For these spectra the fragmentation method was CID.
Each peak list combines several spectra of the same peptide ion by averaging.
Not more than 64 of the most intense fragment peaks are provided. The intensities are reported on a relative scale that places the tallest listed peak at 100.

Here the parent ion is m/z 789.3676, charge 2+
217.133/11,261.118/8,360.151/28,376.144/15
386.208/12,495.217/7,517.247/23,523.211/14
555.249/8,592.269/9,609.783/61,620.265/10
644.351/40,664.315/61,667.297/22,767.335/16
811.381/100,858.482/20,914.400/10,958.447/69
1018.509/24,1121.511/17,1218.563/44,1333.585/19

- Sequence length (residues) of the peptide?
  12 residues in total.

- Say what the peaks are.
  [(386.208, "y3 +NPR"), (517.247, "y4 +M"), (664.315, "y5 +F"), (811.381, "y6 +F"), (958.447, "y7 +F"), (1121.511, "y8 +Y"), (1218.563, "y9 +P"), (609.783, "y9++"), (1333.585, "y10 +D"), (667.297, "y10++"), (360.151, "b3 +LMD"), (620.265, "b5 +PY"), (767.335, "b6 +F"), (914.400, "b7 +F"), (217.133, "a2"), (592.269, "a5"), (261.118, "int. PY"), (376.144, "int. DPY"), (523.211, "int. DPYF"), (555.249, "int. PYFF")]

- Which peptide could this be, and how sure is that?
  LMDPYFFFMNPR, 99%

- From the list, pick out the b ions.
  b3, b5, b6 and b7.

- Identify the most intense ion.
  m/z 811.381 is identified as y6, representing the last 6 residues (FFMNPR), charge 1+.

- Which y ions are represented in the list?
  y3, y4, y5, y6, y7, y8, y9 and y10.

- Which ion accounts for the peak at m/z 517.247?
  m/z 517.247 is y4: the last 4 residues (MNPR), charge 1+.